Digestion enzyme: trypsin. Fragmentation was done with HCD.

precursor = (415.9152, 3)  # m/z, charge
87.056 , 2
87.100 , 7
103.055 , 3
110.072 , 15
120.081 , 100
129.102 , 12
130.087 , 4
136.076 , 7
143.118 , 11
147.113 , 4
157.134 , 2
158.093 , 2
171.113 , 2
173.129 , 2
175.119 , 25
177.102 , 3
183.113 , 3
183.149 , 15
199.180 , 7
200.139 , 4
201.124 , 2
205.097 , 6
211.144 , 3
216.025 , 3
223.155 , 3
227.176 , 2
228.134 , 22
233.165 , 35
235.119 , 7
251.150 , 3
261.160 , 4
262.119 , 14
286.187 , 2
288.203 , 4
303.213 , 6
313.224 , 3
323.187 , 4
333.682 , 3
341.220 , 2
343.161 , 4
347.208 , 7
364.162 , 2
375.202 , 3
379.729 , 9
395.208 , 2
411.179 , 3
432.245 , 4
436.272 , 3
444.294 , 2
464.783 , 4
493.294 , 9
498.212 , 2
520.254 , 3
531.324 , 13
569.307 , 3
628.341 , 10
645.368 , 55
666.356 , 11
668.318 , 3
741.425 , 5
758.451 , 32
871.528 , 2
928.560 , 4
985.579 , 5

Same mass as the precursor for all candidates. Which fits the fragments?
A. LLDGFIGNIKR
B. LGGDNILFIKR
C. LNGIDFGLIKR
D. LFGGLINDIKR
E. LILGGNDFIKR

D: LFGGLINDIKR. Series b and y, matched ions: 3 for A, 5 for B, 3 for C, 15 for D and 3 for E.

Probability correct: 0.99
Interpreted peaks:
mz,ion
120.081,imm. F
645.368,y5+
233.165,a2+
758.451,y6+
175.119,y1+
228.134,IN internal
262.119,FGG internal
531.324,y4+
143.118,GL-CO internal
628.341,y5-NH3+
379.729,y6++
493.294,y9++
347.208,a4+
199.180,LI-CO internal
303.213,y2+
205.097,FG internal
985.579,y9+
741.425,y6-NH3+
323.187,y5++
261.160,b2+
343.161,IND internal
464.783,y8++
928.560,y8+
200.139,y3-NH3++
375.202,b4+
177.102,FG-CO internal
436.272,y7++
171.113,GL internal
286.187,y2-NH3+
341.220,LIN internal
158.093,y1-NH3+
227.176,LI internal
871.528,y7+
87.056,imm. N